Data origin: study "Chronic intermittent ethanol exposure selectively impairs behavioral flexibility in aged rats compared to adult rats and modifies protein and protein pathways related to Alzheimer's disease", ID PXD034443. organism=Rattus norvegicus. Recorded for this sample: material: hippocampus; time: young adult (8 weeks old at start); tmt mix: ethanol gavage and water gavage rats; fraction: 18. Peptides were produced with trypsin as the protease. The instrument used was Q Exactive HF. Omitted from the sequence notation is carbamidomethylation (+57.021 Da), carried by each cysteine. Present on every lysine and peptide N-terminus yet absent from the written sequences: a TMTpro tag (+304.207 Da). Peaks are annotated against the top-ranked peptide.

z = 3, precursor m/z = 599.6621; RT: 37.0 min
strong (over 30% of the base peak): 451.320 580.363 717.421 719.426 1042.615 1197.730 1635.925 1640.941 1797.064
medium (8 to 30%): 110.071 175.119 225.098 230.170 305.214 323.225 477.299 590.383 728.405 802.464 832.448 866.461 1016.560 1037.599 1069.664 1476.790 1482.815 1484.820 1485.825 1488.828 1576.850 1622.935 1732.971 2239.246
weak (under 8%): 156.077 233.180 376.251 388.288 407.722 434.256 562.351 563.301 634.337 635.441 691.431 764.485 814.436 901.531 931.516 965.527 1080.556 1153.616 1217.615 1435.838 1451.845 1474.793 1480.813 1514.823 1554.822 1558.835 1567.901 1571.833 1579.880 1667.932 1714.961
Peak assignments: 451.320 = y1, 580.363 = y2, 717.421 = y3, 832.448 = y4, 931.516 = y5, 376.251 = b1, 477.299 = b2, 590.383 = b3, 719.426 = b4, 866.461 = b5, 965.527 = b6, 1080.556 = b7, 1217.615 = b8, 562.351 = y2-H2O, 814.436 = y4-H2O, 407.722 = y4-H2O++, 802.464 = b5-CH4SO, 901.531 = b6-CH4SO, 1016.560 = b7-CH4SO, 1153.616 = b8-CH4SO, 691.431 = a4, 110.071 = imm. H, 305.214 = cleaved tag
Best hit: ATLEM[Oxidation]VN[Deamidated]HEK
Assignment confidence: 99%
Modifications: oxidation on M5 and deamidation on N7; Error: +0.5 ppm; Explained intensity: 32%; Bond coverage: 9 of 9; Source protein: Neurofilament medium polypeptide (Nefm, P12839); Species: Rattus norvegicus; Residues the ladder does not order: none